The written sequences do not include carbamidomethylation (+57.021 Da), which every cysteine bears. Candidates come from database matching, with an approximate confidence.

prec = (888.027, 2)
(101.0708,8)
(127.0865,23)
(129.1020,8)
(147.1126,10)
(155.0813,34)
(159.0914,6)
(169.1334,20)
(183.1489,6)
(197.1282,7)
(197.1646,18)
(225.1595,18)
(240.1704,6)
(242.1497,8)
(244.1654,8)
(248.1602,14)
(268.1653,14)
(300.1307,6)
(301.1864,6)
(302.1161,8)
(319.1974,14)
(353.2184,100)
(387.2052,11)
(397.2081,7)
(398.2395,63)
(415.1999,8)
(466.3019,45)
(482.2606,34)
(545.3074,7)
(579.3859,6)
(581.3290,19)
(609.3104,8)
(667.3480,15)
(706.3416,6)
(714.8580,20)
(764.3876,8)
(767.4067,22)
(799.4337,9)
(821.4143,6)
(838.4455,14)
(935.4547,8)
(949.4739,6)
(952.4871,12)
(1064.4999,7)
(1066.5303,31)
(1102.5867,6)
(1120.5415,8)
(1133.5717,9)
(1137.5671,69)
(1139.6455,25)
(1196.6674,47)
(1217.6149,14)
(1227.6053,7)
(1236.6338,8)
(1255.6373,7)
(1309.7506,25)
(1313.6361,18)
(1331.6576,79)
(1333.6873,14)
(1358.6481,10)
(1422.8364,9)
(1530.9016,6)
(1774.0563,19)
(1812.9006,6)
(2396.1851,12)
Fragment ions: {"147.1126": "y1 +K", "301.1864": "y3 +PG", "398.2395": "y4 +P", "545.3074": "y5 +F", "1139.6455": "y11", "1196.6674": "y12 +G", "1309.7506": "y13 +I", "1422.8364": "y14 +I", "225.1595": "b2 +[Delta:H(2)C(2)]-VV", "353.2184": "b3 +Q", "466.3019": "b4 +I", "579.3859": "b5 +I", "129.1020": "y1-H2O", "197.1646": "a2", "268.1653": "internal IGP", "101.0708": "Q immonium"}
Top candidate: [Delta:H(2)C(2)]-VVQIIGPVLDVAFPPGK (0.85)
Theoretical neutral mass: 1774.0393 Da | Explained intensity: 37% | Cleavages seen: 9 of 16 | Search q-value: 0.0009

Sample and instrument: The sample is from Nicotiana benthamiana. The sample: material: leaf nuclear fractions and isolated Cajal bodies; extract: fluorescence-activated sorted nuclei and particles, crosslink reversed; method: label-free, Orbitrap Exploris 480, top20 HCD; pooled peak list. Proteins were cut into peptides with trypsin. Charge deconvolution was applied to those fragments whose charge was readable.